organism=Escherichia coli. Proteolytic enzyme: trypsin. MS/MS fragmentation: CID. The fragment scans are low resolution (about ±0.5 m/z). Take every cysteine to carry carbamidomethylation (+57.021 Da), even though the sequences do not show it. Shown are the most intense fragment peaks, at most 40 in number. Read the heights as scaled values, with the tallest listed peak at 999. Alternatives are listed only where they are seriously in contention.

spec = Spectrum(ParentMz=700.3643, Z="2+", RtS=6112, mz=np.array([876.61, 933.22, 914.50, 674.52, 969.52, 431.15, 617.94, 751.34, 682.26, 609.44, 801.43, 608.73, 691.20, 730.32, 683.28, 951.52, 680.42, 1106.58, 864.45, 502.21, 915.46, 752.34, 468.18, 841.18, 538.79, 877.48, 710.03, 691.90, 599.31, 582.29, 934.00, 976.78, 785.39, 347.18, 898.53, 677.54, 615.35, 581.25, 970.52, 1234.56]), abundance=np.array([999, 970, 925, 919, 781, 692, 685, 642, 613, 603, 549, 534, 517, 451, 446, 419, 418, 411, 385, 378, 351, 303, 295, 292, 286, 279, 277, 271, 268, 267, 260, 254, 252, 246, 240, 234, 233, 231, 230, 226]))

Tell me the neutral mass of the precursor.
1398.714 Da, found by subtracting 1.00728 from the m/z and multiplying the difference by 2.

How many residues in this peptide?
Length: 13 residues.

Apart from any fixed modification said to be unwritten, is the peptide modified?
None.

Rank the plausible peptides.
AEATILADIAHQF (almost certain, 99%)

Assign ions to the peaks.
914.50 y8, 969.52 b10, 431.15 y3, 617.94 b12^2, 801.43 y7, 691.20 prec-H2O^2, 730.32 y6, 951.52 b10-H2O, 1106.58 b11, 502.21 y4, 915.46 y8 13C, 468.18 b5-H2O, 599.31 b6, 785.39 b8, 898.53 b9, 615.35 y5, 581.25 b6-H2O, 970.52 b10 13C, 1234.56 b12

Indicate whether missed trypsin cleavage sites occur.
No missed sites.

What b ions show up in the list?
b6, b8, b9, b10, b11 and b12.

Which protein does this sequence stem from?
Protein YdcF (ydcF, P34209), residues 97 to 109.

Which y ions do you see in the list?
y3, y4, y5, y6, y7 and y8.